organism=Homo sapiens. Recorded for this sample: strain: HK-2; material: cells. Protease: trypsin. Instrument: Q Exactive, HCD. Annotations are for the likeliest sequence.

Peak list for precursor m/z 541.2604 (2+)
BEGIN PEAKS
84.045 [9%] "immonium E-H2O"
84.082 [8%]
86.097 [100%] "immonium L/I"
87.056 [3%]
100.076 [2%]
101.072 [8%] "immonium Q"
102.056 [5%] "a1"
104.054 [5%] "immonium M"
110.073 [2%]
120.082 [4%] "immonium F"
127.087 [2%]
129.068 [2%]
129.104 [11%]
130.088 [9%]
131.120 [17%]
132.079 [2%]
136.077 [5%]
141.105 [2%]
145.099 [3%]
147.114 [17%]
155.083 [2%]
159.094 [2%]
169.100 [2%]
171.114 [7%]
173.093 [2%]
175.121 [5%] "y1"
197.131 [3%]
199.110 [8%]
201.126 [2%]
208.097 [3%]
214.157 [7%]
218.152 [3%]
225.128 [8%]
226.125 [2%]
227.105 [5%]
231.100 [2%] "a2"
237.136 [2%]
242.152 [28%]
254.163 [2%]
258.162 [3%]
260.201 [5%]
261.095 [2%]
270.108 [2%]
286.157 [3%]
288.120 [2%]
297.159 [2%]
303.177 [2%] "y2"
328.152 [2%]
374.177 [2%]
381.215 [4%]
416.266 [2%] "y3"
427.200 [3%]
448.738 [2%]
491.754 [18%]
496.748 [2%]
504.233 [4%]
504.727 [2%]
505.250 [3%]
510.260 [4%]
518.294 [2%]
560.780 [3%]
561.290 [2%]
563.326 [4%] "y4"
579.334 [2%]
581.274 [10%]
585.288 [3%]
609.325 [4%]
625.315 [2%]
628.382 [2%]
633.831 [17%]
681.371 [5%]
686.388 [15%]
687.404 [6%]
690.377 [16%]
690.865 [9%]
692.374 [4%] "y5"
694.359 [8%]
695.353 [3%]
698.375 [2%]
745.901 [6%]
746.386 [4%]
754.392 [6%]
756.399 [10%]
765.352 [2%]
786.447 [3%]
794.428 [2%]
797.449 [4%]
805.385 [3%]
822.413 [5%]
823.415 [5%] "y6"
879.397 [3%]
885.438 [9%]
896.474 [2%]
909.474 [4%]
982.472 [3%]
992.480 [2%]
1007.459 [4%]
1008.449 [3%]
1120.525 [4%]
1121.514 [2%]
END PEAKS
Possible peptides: {"EEMEFIQR": 0.85}
Formula: C46H72N12O16S
Error: +14.1 ppm
Cleavages seen: 6 of 7
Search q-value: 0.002
From protein: Alpha-ketoglutarate dehydrogenase component 4 (KGD4, P82909)
Taxon: Homo sapiens
Cleavage: one end was not made by the enzyme
Residues whose order the peaks leave open: none